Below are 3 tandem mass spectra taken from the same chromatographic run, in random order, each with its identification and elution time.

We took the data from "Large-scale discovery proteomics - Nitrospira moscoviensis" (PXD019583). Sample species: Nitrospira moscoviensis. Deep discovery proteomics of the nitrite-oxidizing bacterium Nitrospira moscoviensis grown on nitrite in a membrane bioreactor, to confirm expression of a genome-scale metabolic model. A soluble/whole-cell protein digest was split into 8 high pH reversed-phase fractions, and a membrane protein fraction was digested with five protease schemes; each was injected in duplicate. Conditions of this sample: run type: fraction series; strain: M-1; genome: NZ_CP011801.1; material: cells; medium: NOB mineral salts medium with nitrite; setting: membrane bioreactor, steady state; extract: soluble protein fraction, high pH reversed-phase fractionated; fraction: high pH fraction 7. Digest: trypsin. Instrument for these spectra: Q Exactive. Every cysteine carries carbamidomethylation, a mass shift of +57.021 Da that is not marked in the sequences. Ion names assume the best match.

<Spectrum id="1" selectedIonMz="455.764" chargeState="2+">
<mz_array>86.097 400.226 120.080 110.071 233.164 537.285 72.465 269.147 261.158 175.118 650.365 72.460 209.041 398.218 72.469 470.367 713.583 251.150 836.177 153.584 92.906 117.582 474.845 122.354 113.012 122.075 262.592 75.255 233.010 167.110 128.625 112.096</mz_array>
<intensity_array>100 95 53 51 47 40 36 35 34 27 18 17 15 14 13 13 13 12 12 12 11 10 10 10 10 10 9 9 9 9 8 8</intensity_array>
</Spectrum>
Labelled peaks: 175.118 (y1), 400.226 (y3), 537.285 (y4), 269.147 (y4^2), 650.365 (y5), 261.158 (b2), 233.164 (a2), 251.150 (int. LH), 398.218 (int. FLH), 86.097 (immonium L/I), 110.071 (immonium H), 120.080 (immonium F)
Plausible peptides:
1. IFLHPQR (0.98)
tR = 20.3 min

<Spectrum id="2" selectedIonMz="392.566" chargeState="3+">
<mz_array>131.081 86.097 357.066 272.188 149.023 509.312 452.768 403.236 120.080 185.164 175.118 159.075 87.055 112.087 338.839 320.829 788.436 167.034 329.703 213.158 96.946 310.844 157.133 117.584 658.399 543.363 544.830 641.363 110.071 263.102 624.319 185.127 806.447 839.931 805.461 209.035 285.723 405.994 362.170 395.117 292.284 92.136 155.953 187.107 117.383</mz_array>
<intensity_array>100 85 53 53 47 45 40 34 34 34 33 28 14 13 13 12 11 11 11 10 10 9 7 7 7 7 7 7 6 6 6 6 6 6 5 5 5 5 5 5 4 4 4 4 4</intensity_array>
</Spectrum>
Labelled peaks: 175.118 (y1), 543.363 (y4), 272.188 (y4^2), 658.399 (y5), 329.703 (y5^2), 805.461 (y6), 403.236 (y6^2), 452.768 (y7^2), 509.312 (y8^2), 544.830 (y9^2), 159.075 (b2), 641.363 (y5-NH3), 788.436 (y6-NH3), 131.081 (a2), 157.133 (int. AL-CO), 185.127 (int. AL), 185.164 (int. LV-CO), 213.158 (int. LV), 263.102 (int. FD), 362.170 (int. VFD), 86.097 (immonium L/I), 112.087 (immonium R-NH3), 120.080 (immonium F)
Plausible peptides:
1. SALVFDVIRR (0.99)
tR = 55.0 min

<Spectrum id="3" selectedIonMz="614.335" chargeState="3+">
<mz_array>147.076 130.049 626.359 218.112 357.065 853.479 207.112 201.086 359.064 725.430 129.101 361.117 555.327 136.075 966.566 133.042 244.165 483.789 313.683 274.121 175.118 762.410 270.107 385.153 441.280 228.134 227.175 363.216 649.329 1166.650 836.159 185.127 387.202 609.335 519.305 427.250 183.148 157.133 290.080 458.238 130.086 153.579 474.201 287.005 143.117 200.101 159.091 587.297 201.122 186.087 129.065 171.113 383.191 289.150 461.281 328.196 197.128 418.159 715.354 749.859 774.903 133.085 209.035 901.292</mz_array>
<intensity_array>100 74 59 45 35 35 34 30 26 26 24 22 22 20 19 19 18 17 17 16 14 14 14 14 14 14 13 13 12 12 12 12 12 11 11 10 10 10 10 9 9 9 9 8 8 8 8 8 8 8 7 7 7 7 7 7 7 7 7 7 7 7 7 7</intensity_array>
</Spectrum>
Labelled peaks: 147.076 (y1), 218.112 (y2), 289.150 (y3), 328.196 (b4), 441.280 (b5), 555.327 (b6), 626.359 (b7), 313.683 (b7^2), 725.430 (b8), 363.216 (b8^2), 853.479 (b9), 427.250 (b9^2), 966.566 (b10), 483.789 (b10^2), 519.305 (b11^2), 1166.650 (b12), 129.065 (y1-H2O), 130.049 (y1-NH3), 200.101 (y2-H2O), 201.086 (y2-NH3), 609.335 (b7-NH3), 143.117 (int. AV-CO), 157.133 (int. AL-CO), 171.113 (int. AV), 185.127 (int. AL), 186.087 (int. NA), 227.175 (int. LI), 228.134 (int. LN), 274.121 (int. CL), 290.080 (int. EC), 361.117 (int. AEC), 387.202 (int. CLI), 458.238 (int. CLIA), 474.201 (int. IAEC), 133.042 (immonium C(cam))
Plausible peptides:
1. KGAALNAVQIAECLIAAQ (0.99)
tR = 101.6 min